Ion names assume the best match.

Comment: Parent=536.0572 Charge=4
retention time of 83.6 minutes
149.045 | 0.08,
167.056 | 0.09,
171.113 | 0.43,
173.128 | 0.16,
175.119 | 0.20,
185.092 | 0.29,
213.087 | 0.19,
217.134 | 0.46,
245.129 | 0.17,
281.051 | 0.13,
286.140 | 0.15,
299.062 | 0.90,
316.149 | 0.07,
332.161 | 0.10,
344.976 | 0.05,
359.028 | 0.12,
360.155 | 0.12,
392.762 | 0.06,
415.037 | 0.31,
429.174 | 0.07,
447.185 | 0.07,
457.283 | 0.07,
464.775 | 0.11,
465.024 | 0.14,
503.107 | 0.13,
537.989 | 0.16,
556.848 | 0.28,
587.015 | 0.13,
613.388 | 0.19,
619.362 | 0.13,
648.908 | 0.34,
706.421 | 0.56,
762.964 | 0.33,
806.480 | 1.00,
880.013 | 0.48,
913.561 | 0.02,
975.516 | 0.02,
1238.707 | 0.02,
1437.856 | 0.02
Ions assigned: 806.480 y15^2; 706.421 y13^2; 880.013 y16^2; 217.134 PF-CO internal; 171.113 b2; 648.908 y12^2; 762.964 y14^2; 185.092 DP-CO internal; 556.848 y10^2; 175.119 y1; 213.087 DP internal; 613.388 y11^2; 245.129 PF internal; 537.989 y15^3; 286.140 b3; 465.024 y17^4 13C; 587.015 y16^3; 619.362 y17^3; 360.155 DPF internal; 464.775 y17^4; 332.161 PFS internal; 457.283 y8^2; 447.185 DPFS internal; 316.149 SLD internal; 392.762 y7^2; 913.561 y8
Possible identities:
#1 GIDPFSLDALAKEGIVALRR | 99%
Chemical formula: C96H161N27O28
Monoisotopic mass: 2140.2004 Da
Precursor mass error: -0.3 ppm
Intensity explained: 75%
Bond coverage: 12 of 19
Species: Mus musculus

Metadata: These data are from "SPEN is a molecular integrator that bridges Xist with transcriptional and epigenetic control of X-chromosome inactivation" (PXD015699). Sample organism: Mus musculus. Experimental condition: material: nuclear extract; extract: GFP-trap immunoprecipitate. Digestion was done with trypsin. Tandem mass spectra were obtained on Q Exactive HF-X by means of HCD fragmentation.